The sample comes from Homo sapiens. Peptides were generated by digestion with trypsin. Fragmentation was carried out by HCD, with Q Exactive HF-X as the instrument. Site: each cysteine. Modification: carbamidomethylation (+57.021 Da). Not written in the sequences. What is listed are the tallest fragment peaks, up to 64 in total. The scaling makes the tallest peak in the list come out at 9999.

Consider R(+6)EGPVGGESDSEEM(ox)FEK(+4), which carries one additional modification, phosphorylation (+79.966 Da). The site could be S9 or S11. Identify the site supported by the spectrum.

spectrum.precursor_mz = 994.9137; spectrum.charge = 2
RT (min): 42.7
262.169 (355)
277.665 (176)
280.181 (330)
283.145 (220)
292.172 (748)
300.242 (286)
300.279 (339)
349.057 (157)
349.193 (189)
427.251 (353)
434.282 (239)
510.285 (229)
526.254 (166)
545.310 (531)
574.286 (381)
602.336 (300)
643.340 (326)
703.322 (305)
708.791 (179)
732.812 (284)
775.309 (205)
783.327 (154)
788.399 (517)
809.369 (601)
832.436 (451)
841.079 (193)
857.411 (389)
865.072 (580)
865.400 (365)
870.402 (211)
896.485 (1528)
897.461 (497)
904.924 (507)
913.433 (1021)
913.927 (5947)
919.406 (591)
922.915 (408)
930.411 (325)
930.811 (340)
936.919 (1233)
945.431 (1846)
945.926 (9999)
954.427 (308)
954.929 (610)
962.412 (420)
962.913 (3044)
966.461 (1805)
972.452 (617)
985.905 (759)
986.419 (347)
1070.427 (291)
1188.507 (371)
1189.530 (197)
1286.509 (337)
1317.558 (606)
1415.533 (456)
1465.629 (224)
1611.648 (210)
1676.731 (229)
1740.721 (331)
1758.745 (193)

Result: site S9, R(+6)EGPVGGES(ph)DSEEM(ox)FEK(+4). S9 accounts for y7 at 919.406 and b10 at 1070.427, which S11 cannot do.

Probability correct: 0.99
Fragment annotation:
mz,ion
280.181,y2
427.251,y3
574.286,y4
703.322,y5
919.406,y7
292.172,b2
349.193,b3
545.310,b5
602.336,b6
788.399,b8
1070.427,b10
1286.509,b12
1415.533,b13
262.169,y2-H2O
510.285,y4-CH4SO
857.411,b9-H3PO4
972.452,b10-H3PO4
1317.558,b13-H3PO4
732.812,b14-H3PO4^2+
1740.721,b16-H3PO4
945.926,parent-H3PO4^2+
962.913,parent-CH4SO^2+
985.905,parent-H2O^2+